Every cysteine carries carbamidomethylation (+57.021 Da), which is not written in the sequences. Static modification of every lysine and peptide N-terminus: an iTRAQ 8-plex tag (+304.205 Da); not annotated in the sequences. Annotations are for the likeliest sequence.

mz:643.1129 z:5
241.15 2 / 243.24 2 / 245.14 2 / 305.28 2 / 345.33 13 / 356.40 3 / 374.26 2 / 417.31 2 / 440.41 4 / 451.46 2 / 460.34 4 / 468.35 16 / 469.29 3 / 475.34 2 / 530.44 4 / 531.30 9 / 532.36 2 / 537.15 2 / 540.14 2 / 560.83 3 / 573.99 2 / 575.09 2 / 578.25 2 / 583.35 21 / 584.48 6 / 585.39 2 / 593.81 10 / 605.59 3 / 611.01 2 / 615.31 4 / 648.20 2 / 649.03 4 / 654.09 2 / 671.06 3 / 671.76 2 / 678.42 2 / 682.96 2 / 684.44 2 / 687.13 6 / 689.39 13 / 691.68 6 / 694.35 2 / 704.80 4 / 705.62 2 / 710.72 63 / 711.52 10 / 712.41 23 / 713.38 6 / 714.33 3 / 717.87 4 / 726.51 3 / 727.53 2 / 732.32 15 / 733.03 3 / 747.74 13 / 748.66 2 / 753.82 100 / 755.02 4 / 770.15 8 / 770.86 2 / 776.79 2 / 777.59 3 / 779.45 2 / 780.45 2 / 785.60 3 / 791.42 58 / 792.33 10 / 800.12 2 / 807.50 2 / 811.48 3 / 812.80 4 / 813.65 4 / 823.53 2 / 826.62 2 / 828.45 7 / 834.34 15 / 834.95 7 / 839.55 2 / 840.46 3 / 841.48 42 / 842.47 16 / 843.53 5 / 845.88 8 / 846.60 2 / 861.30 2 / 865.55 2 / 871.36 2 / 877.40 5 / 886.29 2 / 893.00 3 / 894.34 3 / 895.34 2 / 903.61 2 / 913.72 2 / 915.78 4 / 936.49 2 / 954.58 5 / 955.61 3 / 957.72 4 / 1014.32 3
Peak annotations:
* 753.82 = y20+++
* 710.72 = y19+++
* 791.42 = y21+++
* 841.48 = b4
* 712.41 = b3
* 583.35 = b2
* 468.35 = b1
* 842.47 = b4 13C
* 834.34 = y22+++
* 345.33 = y3
* 747.74 = y20-H2O+++ or y20-NH3+++
* 531.30 = y5
* 584.48 = b2 13C
* 954.58 = b5
* 460.34 = y4
* 469.29 = b1 13C
* 955.61 = b5 13C
* 532.36 = y5 13C
Assignment: YDEELEGERPHSFRLEQGGM[+15.9949]ADGLR [99%]
Mods: oxidation on M20 | Molecular formula: C129[13C]7H211N40[15N]O47S | Calculated mass: 3210.5307 Da | Error: -0.8 ppm | Backbone bonds with an ion: 9 of 24 | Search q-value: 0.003 | Source protein: U4/U6.U5 tri-snRNP-associated protein 1 (Sart1, Q5XIW8)

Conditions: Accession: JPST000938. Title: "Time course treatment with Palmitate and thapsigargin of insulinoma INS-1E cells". Sample species: Rattus rattus. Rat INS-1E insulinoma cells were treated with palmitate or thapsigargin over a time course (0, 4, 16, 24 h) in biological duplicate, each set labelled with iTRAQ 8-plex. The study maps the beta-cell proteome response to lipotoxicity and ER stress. Recorded for this sample: material: INS-1E insulinoma cells; strain: INS-1E. Proteins were proteolysed with trypsin. Fragmentation by CID; spectra measured on LTQ Orbitrap Velos. The fragment scans are low resolution (about ±0.5 m/z).